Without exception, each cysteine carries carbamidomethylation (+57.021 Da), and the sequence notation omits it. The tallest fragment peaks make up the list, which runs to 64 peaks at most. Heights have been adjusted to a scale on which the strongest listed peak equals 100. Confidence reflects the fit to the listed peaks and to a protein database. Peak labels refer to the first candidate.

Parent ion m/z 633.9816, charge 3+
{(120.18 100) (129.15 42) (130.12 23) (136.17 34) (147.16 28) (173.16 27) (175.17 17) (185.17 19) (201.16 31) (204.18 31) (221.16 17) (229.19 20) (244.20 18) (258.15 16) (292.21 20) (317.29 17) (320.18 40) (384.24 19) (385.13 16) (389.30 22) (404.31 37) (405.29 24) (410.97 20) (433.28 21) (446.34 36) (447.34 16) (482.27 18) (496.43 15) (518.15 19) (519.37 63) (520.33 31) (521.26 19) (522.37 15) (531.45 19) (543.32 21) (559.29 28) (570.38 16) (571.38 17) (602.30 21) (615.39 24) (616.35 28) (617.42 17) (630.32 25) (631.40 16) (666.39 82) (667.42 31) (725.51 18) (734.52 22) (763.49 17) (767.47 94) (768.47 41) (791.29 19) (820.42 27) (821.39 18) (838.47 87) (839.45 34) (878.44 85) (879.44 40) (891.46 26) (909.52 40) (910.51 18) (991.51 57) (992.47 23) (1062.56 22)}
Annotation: 147.16 y1 +K, 204.18 y2 +G, 317.29 y3 +L, 404.31 y4 +S, 519.37 y5 +D, 666.39 y6 +F, 767.47 y7 +T, 384.24 y7++, 838.47 y8 +A, 909.52 y9 +A, 734.52 y14++, 791.29 y15++ +I, 173.16 b2 +DG, 320.18 b3 +F, 433.28 b4 +I, 763.49 b7 +SKD, 878.44 b8 +D, 991.51 b9 +L, 496.43 b9++, 1062.56 b10 +A, 129.15 y1-H2O, 820.42 y8-H2O, 891.46 y9-H2O, 725.51 y14-H2O++, 630.32 b6-H2O, 292.21 a3, 120.18 imm(F), 667.42 y6 iso1, 768.47 y7 iso1, 821.39 y8-H2O iso1, 839.45 y8 iso1, 879.44 b8 iso1, 910.51 y9 iso1, 992.47 b9 iso1
Match: DGFISKDDLAATFDSLGK
Confidence: near certain, 99%
Mods: none; Calculated monoisotopic mass: 1898.9262 Da; Error: -1.7 ppm; Cleavages seen: 14 of 17; Taxon: Exaiptasia diaphana; Measured neutral mass: 1898.923 Da

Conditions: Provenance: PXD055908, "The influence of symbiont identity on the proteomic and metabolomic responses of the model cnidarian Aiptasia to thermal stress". The material is from Exaiptasia diaphana. Sample details: material: host tissue fraction (symbionts removed). Cleavage enzyme: trypsin. Spectra were acquired by HCD fragmentation; the instrument was Orbitrap Fusion Lumos. Fragment masses are of low resolution, good to about 0.5 m/z.